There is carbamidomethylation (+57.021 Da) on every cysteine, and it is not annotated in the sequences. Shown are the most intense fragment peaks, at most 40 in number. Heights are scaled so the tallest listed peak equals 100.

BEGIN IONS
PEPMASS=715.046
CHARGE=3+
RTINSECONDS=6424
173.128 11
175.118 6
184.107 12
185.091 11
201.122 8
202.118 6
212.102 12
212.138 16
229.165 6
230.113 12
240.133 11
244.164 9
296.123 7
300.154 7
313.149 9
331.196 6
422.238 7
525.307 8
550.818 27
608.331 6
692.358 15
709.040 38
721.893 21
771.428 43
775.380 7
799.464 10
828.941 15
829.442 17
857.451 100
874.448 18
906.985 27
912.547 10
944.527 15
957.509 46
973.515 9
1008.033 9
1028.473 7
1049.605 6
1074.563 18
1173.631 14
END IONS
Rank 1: QTTVGDVNIDRPGIFNIAGR
Confidence in the match: 99%
Mods: none | Molecular formula: C92H151N29O30 | Calculated monoisotopic mass: 2142.1182 Da | Matched intensity: 66% | Backbone bonds with an ion: 11 of 19 | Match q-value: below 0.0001 | From protein: Diazepam binding inhibitor, acyl-CoA binding protein (LOC115576979, A0A671YYQ8) | Location: 33-52 | Precursor neutral mass: 2142.116 Da | Stretches of unproven order: N8-I9, P12-G19
Labelled peaks: {"857.451": "y16^2", "957.509": "y18^2", "771.428": "y14^2", "709.040": "prec-H2O^3", "906.985": "y17^2", "550.818": "y10^2", "721.893": "y13^2", "829.442": "y15^2 isotope", "828.941": "y15^2", "944.527": "y9", "212.102": "b2-H2O", "230.113": "b2", "173.128": "internal-TV-CO", "1008.033": "y19^2", "313.149": "b3-H2O", "201.122": "internal-TV", "175.118": "y1", "202.118": "a2", "608.331": "y11^2"}
Another precursor seems to contribute: AYFHLLNQISPK [z=2] - y2 244.164, y3 331.196, y7 799.464, y8 912.547, y9 1049.605

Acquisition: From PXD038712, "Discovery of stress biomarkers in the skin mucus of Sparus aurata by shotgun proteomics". Taxonomy: Sparus aurata. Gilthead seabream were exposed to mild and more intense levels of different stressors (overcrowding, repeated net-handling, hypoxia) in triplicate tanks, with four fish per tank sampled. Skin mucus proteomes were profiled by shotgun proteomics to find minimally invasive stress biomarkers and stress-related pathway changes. Sample conditions: material: skin mucus; treatment: hypoxia. The protein sample was treated with trypsin for digestion. The measurements were made on Q Exactive.